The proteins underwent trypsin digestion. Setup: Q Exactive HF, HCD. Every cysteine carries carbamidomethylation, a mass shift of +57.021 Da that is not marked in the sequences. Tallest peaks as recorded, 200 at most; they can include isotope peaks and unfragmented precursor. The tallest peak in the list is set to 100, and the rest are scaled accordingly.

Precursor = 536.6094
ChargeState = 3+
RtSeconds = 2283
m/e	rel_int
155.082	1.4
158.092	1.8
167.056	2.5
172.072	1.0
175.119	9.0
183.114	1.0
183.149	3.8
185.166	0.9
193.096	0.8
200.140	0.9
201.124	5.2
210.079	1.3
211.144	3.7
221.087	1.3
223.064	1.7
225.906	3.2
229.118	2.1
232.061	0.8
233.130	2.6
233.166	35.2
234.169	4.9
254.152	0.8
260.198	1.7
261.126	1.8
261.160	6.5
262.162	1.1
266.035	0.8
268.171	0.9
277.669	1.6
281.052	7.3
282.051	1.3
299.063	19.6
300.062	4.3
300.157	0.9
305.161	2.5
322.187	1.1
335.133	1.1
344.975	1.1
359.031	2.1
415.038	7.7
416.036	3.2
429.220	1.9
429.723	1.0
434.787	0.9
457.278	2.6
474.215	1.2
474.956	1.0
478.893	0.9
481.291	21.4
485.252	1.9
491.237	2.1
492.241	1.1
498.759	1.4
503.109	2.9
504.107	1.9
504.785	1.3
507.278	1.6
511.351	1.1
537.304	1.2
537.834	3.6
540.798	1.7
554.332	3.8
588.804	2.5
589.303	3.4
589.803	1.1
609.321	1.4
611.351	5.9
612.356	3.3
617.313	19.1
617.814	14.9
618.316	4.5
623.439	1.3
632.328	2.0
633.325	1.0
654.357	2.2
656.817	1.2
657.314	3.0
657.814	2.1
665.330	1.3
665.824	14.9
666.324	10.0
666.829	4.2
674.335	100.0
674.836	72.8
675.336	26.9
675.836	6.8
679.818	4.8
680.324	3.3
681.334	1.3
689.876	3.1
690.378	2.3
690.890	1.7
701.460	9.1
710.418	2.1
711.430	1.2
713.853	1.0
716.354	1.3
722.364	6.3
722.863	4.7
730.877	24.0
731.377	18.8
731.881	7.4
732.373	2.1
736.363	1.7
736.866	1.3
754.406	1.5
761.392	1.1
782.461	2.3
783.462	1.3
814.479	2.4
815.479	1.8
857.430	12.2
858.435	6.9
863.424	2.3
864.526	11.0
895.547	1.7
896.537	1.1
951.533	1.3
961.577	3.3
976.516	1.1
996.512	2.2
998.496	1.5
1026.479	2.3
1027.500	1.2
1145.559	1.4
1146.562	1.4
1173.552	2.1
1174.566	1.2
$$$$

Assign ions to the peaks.
175.119 = y1, 322.187 = y2, 485.252 = y3, 632.328 = y4, 857.430 = y6, 429.220 = y6^2+, 588.804 = y8^2+, 617.313 = y9^2+, 674.335 = y10^2+, 730.877 = y11^2+, 261.160 = b2, 158.092 = y1-17, 305.161 = y2-17, 996.512 = y7-17, 498.759 = y7-17^2+, 665.824 = y10-17^2+, 722.364 = y11-17^2+, 233.166 = a2, 172.072 = int(NG), 335.133 = int(NGY), 491.237 = int(NGYR), 234.169 = a2 isotope, 262.162 = b2 isotope, 429.723 = y6^2+ isotope, 492.241 = int(NGYR) isotope, 589.303 = y8^2+ isotope, 589.803 = y8^2+ 2nd isotope, 617.814 = y9^2+ isotope, 618.316 = y9^2+ 2nd isotope, 666.324 = y10-17^2+ isotope, 666.829 = y10-17^2+ 2nd isotope, 674.836 = y10^2+ isotope, 675.336 = y10^2+ 2nd isotope, 675.836 = y10^2+ 3rd isotope, 722.863 = y11-17^2+ isotope, 731.377 = y11^2+ isotope, 731.881 = y11^2+ 2nd isotope, 858.435 = y6 isotope

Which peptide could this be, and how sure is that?
FLNGYRPQFYFR, 99%